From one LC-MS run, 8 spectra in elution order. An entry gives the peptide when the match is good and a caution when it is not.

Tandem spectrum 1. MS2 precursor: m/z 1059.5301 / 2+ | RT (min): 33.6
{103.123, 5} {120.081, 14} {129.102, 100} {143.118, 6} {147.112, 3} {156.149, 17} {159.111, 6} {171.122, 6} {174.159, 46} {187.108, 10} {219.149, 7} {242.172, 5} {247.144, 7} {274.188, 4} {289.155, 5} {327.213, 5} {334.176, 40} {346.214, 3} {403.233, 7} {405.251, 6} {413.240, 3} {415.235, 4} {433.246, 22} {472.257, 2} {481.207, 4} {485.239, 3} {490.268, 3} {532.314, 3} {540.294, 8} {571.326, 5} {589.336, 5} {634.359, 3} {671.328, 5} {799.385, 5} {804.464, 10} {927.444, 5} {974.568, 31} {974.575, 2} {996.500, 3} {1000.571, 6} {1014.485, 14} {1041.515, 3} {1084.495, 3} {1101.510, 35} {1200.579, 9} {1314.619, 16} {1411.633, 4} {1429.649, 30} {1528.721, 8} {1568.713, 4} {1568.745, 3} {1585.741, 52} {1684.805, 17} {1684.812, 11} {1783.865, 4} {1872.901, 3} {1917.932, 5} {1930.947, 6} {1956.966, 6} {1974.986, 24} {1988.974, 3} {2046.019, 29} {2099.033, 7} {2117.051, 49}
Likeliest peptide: SVFVVGVDNVSSQQMHEVR at M+1
Posterior probability: 99%
Elemental formula: C90H145N27O30S | Matched intensity: 54% | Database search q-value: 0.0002
Peak annotations:
y14+	1585.741
p+	2117.051
b3+	334.176
y9+	1101.510
y12+	1429.649
b4+	433.246
y15+	1684.805
y11+	1314.619
y8+	1014.485
imm F	120.081
b2+	187.108
y10+	1200.579
y4+	540.294
y13+	1528.721
internal-VF	247.144
y3+	403.233
internal-VF-CO	219.149
y17+	1930.947
a2+	159.111
a4+	405.251
y5+	671.328
y6+	799.385
b6-H2O+	571.326
b6+	589.336
y7+	927.444
y2+	274.188
y12-H2O+	1411.633
b4-H2O+	415.235
y16+	1783.865
y14-NH3+	1568.713
b5+	532.314
y9-NH3+	1084.495
internal-VFV	346.214

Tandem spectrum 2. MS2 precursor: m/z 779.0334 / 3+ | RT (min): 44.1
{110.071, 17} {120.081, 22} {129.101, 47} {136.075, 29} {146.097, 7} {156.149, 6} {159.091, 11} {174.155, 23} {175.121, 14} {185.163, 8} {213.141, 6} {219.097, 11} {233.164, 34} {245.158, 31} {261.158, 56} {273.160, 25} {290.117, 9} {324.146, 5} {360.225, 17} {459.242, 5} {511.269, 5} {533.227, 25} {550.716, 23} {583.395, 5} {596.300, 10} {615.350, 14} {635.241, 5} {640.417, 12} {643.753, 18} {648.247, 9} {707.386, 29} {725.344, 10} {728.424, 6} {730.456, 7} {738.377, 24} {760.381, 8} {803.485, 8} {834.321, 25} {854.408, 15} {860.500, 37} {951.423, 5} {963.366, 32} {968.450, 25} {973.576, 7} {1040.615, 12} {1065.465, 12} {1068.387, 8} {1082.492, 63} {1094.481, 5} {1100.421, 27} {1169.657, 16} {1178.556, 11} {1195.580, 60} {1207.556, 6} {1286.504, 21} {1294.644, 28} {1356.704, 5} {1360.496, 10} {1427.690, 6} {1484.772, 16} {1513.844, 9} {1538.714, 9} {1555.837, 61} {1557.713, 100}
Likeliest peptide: MREEDEYDEYIGYGPVLVR at M+2
Posterior probability: 90%
Elemental formula: C103H153N25O35S | Matched intensity: 11% | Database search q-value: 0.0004
Peak annotations:
y8+	860.500
imm Y	136.075
y1+	175.121
y6+	640.417
b10+	1360.496
y7+	803.485
b8+	1068.387
y9+	973.576
y5+	583.395

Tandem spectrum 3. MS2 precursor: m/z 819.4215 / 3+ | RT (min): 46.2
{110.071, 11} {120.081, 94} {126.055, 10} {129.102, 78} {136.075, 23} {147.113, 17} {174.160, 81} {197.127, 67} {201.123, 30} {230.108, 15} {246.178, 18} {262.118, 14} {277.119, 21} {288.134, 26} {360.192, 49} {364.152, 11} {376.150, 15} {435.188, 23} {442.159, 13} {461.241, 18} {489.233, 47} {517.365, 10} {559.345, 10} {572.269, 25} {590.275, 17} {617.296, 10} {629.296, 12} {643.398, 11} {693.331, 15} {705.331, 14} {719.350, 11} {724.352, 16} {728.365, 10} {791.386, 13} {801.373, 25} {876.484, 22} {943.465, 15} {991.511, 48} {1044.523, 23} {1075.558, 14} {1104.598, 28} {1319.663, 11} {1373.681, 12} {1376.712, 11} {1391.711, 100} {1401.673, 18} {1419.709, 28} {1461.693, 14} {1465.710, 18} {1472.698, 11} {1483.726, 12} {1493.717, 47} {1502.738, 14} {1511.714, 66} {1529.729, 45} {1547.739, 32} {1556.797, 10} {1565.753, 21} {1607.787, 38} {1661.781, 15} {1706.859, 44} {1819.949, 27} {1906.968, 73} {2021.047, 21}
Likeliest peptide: ASFEISLVSEPHLTHLSNMDVK at M+2
Posterior probability: 99%
Elemental formula: C108H172N28O35S | Matched intensity: 38% | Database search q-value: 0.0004
Peak annotations:
y12+	1391.711
imm F	120.081
y1-H2O+	129.102
y17+	1906.968
y15+	1706.859
y14+	1607.787
y16+	1819.949
b3-H2O+	288.134
b4+	435.188
y9+	1044.523
y2+	246.178
y1+	147.113
y8+	943.465
y6+	693.331
y13-H2O+	1502.738
y12-H2O+	1373.681
imm H	110.071
internal-SFE	364.152
b6-H2O+	617.296

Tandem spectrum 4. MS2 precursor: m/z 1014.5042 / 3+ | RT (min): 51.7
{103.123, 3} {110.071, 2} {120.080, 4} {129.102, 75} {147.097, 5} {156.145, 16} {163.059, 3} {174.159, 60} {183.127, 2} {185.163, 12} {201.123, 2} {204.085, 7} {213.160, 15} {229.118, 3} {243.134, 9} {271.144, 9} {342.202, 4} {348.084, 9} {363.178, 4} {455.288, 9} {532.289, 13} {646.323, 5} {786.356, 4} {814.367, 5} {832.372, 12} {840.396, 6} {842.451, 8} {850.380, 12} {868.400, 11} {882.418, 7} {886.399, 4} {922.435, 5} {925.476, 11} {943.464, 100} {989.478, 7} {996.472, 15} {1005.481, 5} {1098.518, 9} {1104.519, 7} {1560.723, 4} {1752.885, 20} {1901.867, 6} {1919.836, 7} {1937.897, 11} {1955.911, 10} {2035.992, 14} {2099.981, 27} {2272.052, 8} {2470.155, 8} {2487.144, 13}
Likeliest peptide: VIIEVN[Deamidated]TATPSFEGLHDIDM[Oxidation]PVNPPYR
Posterior probability: 45%
Could also be: VIIEVNTATPSFEGLHDIDM[Oxidation]PVNPPYR at M+1 (prob. 45%)
A deamidated peptide is hard to tell from a heavier isotope of the unmodified one.
Peak annotations (top candidate):
y18+	2099.981
b2+	213.160
b19-NH3+	2035.992
y4+	532.289
a2+	185.163
b9-NH3+	925.476
b4+	455.288
y22-H2O+	2470.155
y7+	842.451
y20+	2272.052
y8+	989.478
y9+	1104.519
y5+	646.323
imm F	120.080
internal-IEV	342.202
imm H	110.071

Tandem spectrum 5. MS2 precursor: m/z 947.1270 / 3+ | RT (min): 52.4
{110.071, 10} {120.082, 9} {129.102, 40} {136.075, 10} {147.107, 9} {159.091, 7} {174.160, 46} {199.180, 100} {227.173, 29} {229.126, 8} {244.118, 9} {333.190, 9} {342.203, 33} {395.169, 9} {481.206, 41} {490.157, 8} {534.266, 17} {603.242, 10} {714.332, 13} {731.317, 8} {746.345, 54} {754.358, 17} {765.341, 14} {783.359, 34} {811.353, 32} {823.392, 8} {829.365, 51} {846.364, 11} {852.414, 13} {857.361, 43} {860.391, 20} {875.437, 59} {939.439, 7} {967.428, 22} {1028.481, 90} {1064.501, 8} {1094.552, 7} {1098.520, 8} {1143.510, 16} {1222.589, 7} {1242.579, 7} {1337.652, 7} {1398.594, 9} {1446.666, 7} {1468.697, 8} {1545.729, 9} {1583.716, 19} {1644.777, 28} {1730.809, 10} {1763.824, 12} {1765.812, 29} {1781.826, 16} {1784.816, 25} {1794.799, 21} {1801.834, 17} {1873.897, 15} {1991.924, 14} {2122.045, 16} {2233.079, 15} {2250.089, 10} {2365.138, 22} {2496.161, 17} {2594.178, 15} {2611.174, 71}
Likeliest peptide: LIDMDQIQVHPTGFVDPANPDSNWK at M+2
Posterior probability: 99%
Elemental formula: C126H189N33O40S | Matched intensity: 51% | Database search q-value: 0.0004
Peak annotations:
a2+	199.180
y9+	1028.481
y23+	2611.174
y6+	746.345
y1-H2O+	129.102
b3+	342.203
b2+	227.173
y15+	1644.777
y21+	2365.138
y7+	860.391
y4+	534.266
y22+	2496.161
y10+	1143.510
y16+	1781.826
y19+	2122.045
y23-NH3+	2594.178
y20-NH3+	2233.079
y18-NH3+	1991.924
y16-H2O+	1763.824
imm H	110.071
y20+	2250.089
y2+	333.190
imm F	120.082
internal-DMDQ	490.157
y11+	1242.579
y13+	1446.666
imm W	159.091

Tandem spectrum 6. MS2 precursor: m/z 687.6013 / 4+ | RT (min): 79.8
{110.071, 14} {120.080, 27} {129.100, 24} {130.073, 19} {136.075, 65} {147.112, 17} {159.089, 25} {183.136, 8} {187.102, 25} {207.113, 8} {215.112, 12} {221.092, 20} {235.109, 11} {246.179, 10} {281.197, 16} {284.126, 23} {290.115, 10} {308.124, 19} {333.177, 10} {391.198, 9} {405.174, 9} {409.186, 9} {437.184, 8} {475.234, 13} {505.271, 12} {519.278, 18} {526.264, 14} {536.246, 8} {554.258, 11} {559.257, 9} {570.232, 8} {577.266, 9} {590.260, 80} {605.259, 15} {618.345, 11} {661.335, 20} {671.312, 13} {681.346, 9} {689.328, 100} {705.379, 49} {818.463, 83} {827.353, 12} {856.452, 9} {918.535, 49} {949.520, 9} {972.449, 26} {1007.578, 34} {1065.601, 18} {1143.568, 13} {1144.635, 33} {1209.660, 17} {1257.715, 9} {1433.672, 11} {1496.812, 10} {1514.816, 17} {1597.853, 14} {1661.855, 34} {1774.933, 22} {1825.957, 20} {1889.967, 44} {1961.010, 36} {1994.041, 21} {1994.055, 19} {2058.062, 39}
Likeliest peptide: KGSMADVPADLM[Oxidation]EQIHGLETLFTVK at M+1
Posterior probability: 98%
Elemental formula: C120H196N30O39S2 | Matched intensity: 49% | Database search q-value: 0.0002
Peak annotations:
b7+	689.328
b6+	590.260
y16+	1889.967
y18+	2058.062
y17+	1961.010
y14+	1661.855
y9+	1007.578
y10+	1144.635
imm F	120.080
b10+	972.449
internal-PAD	284.126
y15+	1774.933
y16-CH4SO+	1825.957
a7+	661.335
y18-CH4SO+	1994.055
y1+	147.112
y13+	1514.816
imm H	110.071
y14-CH4SO+	1597.853
b7-H2O+	671.312
b5+	475.234
y13-H2O+	1496.812
internal-SMA	290.115
y2+	246.179
y11+	1257.715

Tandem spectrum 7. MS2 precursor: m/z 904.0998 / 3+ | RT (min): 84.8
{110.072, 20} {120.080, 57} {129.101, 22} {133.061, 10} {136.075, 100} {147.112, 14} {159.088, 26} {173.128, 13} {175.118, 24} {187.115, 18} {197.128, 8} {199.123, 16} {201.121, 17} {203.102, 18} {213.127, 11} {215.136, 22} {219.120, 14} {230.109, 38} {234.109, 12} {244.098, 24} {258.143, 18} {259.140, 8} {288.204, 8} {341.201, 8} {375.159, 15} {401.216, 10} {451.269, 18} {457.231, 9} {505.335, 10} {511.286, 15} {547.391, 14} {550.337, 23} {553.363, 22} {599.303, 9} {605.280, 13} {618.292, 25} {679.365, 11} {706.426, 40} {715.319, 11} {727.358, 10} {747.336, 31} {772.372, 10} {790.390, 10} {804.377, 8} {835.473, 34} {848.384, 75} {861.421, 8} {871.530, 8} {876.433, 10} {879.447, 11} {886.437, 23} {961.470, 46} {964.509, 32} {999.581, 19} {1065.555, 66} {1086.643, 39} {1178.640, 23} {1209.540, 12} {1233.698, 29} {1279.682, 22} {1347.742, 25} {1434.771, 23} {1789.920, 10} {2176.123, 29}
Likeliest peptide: TQFSWQYYYYTLTEEGVVYLR at M+1
Posterior probability: 95%
Elemental formula: C130H177N27O37 | Matched intensity: 36% | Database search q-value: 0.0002
Peak annotations:
imm Y	136.075
y9+	1065.555
imm F	120.080
y6+	706.426
b2+	230.109
y7+	835.473
y8+	964.509
y1+	175.118
y10+	1178.640
y4+	550.337
y11+	1279.682
y3+	451.269
y14-NH3++	876.433
y2+	288.204

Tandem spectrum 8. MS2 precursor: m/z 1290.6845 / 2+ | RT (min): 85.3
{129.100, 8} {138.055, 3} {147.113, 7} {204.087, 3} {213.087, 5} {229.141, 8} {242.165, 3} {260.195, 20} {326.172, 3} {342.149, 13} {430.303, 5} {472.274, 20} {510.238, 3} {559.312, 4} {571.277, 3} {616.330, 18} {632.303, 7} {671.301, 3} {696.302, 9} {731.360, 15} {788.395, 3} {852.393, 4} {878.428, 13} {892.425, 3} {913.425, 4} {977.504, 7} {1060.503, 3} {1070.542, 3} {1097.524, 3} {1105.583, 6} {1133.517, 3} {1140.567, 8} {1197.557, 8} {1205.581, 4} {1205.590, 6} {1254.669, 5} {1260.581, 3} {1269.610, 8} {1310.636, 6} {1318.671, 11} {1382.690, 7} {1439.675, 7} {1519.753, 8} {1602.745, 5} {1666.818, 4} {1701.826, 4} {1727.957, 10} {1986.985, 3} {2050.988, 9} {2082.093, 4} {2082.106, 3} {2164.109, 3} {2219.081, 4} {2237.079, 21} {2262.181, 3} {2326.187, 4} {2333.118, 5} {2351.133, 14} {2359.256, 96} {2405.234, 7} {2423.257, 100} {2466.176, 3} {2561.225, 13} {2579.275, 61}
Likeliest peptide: GVPPM[Oxidation]PAGEPVLEAIFEVDANGILK at M+1
Posterior probability: 55%
Could also be: GVPP[Oxidation]MPAGEPVLEAIFEVDANGILK at M+1 (prob. 10%)
Localization is not certain.
Peak annotations (top candidate):
y23+	2423.257
y23-CH4SO+	2359.256
y2+	260.195
internal-PPM[Oxidation]	342.149
y16+	1727.957
a2+	129.100
y23-H2O+	2405.234
y1+	147.113
y10+	1105.583
y4+	430.303
b9+	852.393
y22+	2326.187
b9-CH4SO+	788.395
internal-PPM[Oxidation]PA	510.238
internal-EPV	326.172
y20+	2082.106

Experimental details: The proteins had been digested by trypsin.